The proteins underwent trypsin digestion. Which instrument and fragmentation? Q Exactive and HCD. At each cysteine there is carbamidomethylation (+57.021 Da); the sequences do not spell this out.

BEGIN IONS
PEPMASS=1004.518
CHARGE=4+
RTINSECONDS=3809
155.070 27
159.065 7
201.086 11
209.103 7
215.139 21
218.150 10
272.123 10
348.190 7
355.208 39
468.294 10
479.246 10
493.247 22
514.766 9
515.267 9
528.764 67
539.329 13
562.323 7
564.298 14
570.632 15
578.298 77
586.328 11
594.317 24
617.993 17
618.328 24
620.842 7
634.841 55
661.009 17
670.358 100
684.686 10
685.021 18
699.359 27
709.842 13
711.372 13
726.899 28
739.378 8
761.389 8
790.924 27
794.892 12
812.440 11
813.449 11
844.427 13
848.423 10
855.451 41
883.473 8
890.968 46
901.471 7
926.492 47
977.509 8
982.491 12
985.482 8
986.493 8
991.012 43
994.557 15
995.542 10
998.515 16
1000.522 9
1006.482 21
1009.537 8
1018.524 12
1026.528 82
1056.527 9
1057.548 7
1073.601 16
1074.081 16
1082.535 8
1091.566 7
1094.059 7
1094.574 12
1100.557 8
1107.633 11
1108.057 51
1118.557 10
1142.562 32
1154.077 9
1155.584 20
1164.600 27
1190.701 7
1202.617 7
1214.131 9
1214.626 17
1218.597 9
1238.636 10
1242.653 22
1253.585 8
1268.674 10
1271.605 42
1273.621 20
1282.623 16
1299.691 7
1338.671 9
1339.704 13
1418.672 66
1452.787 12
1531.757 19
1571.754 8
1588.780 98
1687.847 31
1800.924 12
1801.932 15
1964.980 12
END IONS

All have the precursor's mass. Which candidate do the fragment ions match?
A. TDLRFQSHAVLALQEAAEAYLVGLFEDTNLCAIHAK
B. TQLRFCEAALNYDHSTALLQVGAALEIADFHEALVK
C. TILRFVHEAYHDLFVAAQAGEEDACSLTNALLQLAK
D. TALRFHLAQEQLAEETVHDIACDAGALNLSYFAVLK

Best fit: A

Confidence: secure, 99%
Fragment ions: int(EA) at 201.086 | int(HA) at 209.103 | y(2) at 218.150 | int(EAA) at 272.123 | int(AYL) at 348.190 | y(3) at 355.208 | y(4) at 468.294 | b(8)^2+ at 493.247 | b(9)^2+ at 528.764 | y(5) at 539.329 | b(15)^3+ at 570.632 | b(10)^2+ at 578.298 | b(16)^3+ at 594.317 | b(17)^3+ at 617.993 | b(17)^3+ M+1 at 618.328 | b(11)^2+ at 634.841 | b(18)^3+ at 661.009 | b(12)^2+ at 670.358 | b(19)^3+ at 684.686 | b(19)^3+ M+1 at 685.021 | y(6) at 699.359 | y(12)^2+ at 709.842 | b(13)^2+ at 726.899 | b(6) at 761.389 | b(14)^2+ at 790.924 | y(14)^2+ at 794.892 | y(7) at 812.440 | y(7) M+1 at 813.449 | y(15)^2+ at 844.427 | b(7) at 848.423 | b(15)^2+ at 855.451 | b(16)^2+ at 890.968 | y(8) at 926.492 | y(17)^2+ at 982.491 | b(8) at 985.482 | b(8) M+1 at 986.493 | b(18)^2+ at 991.012 | b(19)^2+ at 1026.528 | b(9) at 1056.527 | y(19)^2+ at 1082.535 | b(20)^2+ at 1108.057 | y(10) at 1142.562 | b(10) at 1155.584 | b(21)^2+ at 1164.600 | b(22)^2+ at 1214.131 | b(22)^2+ M+1 at 1214.626 | b(23)^2+ at 1242.653 | y(11)-H2O at 1253.585 | b(11) at 1268.674 | y(11) at 1271.605 | y(23)-NH3^2+ at 1273.621 | y(24)^2+ at 1338.671 | b(12) at 1339.704 | y(12) at 1418.672 | b(13) at 1452.787 | y(13) at 1531.757 | y(14)-NH3 at 1571.754 | y(14) at 1588.780 | y(15) at 1687.847 | y(16) at 1800.924 | y(16) M+1 at 1801.932